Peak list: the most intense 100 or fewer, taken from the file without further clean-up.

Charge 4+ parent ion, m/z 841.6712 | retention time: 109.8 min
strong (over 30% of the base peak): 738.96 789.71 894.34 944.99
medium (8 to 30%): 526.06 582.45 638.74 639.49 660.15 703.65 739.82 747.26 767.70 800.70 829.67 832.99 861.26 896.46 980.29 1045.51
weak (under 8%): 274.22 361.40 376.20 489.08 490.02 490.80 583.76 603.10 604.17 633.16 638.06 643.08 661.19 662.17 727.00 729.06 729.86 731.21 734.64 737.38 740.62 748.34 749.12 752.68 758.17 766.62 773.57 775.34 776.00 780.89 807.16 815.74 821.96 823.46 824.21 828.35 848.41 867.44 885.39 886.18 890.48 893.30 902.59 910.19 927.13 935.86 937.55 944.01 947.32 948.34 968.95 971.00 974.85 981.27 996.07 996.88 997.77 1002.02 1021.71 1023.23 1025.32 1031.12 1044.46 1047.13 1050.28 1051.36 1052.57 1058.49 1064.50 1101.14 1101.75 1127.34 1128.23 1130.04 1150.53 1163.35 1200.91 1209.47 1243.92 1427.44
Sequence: (tmt)-MGMEAVMALLEATPDTPAC(cam)VVSLSGNQSVR
Probability correct: 99%
Modifications: a TMT 6/10/11-plex tag on the N-terminus and carbamidomethylation on C19
Elemental formula: C138[13C]4H240N37[15N]O47S4
Theoretical neutral mass: 3362.6545 Da
Precursor mass error: +0.3 ppm
Protein match: ATP-dependent 6-phosphofructokinase, liver type (Pfkl, P12382)
Organism: Mus musculus
Neutral mass: 3362.656 Da
Order not shown by the fragments: M1-A8, P14-T16, P17-V21, S22-L23, G25-R30
Peak annotations: 526.06 -> b8²⁺, 582.45 -> b9²⁺, 660.15 -> y6, 661.19 -> y6+i, 703.65 -> b11²⁺, 737.38 -> y14²⁺, 738.96 -> b12²⁺, 747.26 -> y7, 748.34 -> y7+i, 789.71 -> b13²⁺, 894.34 -> y17²⁺, 947.32 -> y9, 948.34 -> y9+i, 980.29 -> y19²⁺, 1044.46 -> y20²⁺

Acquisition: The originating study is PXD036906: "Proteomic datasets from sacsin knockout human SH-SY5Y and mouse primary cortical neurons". Sample organism: Mus musculus. The proteins were cleaved with trypsin. The spectra were recorded with CID fragmentation. The fragment scans are low resolution (about ±0.5 m/z).